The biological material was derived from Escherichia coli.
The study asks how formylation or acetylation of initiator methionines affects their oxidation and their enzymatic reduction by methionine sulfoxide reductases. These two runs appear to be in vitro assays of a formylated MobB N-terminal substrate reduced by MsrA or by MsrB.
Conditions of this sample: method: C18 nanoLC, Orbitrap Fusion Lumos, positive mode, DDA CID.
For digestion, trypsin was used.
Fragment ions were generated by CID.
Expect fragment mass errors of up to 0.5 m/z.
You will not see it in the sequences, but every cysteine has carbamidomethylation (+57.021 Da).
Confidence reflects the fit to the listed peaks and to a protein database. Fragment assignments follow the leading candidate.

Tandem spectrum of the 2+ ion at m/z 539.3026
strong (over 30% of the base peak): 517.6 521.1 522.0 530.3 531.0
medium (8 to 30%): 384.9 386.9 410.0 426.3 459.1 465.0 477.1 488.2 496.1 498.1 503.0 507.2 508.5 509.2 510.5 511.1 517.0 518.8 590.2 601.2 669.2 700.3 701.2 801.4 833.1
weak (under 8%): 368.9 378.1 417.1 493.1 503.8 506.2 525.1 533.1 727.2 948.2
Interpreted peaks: y(3) +EIR = 417.1, y(4) +A = 488.2, y(5) +I = 601.2, y(6) +V = 700.3, y(7) +T = 801.4, b(3) +M[+31.9898]LT = 378.1, b(4) +V = 477.1, b(5) +I = 590.2, b(4)-H2O = 459.1, precursor-H2O²⁺ = 530.3, y(6) isotope = 701.2
Best match: M[+31.9898]LTVIAEIR
Probability: 85%
Modified residues: dioxidation on M1; Elemental formula: C46H84N12O15S; Monoisotopic mass: 1076.5900 Da; Precursor mass error: +0.6 ppm; Intensity explained: 33%; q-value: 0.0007; Order not fixed by the main ion series: M1-L2, E7-R9